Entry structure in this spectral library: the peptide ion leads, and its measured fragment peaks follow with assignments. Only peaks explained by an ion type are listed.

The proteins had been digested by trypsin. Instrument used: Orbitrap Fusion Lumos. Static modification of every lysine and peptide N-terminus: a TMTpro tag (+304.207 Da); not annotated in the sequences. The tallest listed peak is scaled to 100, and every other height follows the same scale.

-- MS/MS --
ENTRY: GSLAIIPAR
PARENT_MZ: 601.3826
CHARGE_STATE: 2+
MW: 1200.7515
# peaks
#1 (229.129 : 8) y2-NH3
#2 (305.214 : 11) cleaved tag
#3 (326.182 : 55) y3-NH3
#4 (343.208 : 44) y3
#5 (362.236 : 10) b1
#6 (421.272 : 4) a2
#7 (439.266 : 8) y4-NH3
#8 (449.267 : 12) b2
#9 (456.292 : 18) y4
#10 (562.351 : 20) b3
#11 (569.375 : 9) y5
#12 (592.379 : 11) parent-H2O++
#13 (605.392 : 6) a4
#14 (633.388 : 97) b4
#15 (640.413 : 17) y6
#16 (718.477 : 9) a5
#17 (746.471 : 100) b5
#18 (753.499 : 10) y7
#19 (840.529 : 10) y8
#20 (859.555 : 52) b6
Confidence: confident, 99%

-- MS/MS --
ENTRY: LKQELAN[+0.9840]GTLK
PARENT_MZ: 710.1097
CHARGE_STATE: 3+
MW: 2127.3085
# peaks
#1 (305.214 : 44) cleaved tag
#2 (418.297 : 27) b1
#3 (451.319 : 72) y1
#4 (489.835 : 12) b3++
#5 (554.354 : 63) b4++
#6 (564.404 : 18) y2
#7 (610.896 : 48) b5++
#8 (646.416 : 36) b6++
#9 (703.928 : 51) b7++
#10 (704.430 : 58) parent-NH3+++
#11 (722.472 : 100) y4
#12 (837.498 : 59) y5
#13 (908.532 : 28) y6
#14 (1021.622 : 17) y7
Confidence: confident, 99%

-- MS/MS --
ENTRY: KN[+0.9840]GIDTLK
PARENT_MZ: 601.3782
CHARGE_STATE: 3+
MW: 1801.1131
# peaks
#1 (305.214 : 24) cleaved tag
#2 (369.262 : 11) b1++
#3 (426.775 : 100) b2++
#4 (451.320 : 66) y1
#5 (455.286 : 16) b3++
#6 (511.828 : 14) b4++
#7 (564.403 : 19) y2
#8 (569.341 : 65) b5++
#9 (595.372 : 11) parent-H2O+++
#10 (619.864 : 21) b6++
#11 (665.451 : 64) y3
#12 (780.479 : 24) y4
#13 (950.583 : 73) y6
#14 (1065.609 : 27) y7
#15 (1137.680 : 12) b5
Confidence: confident, 99%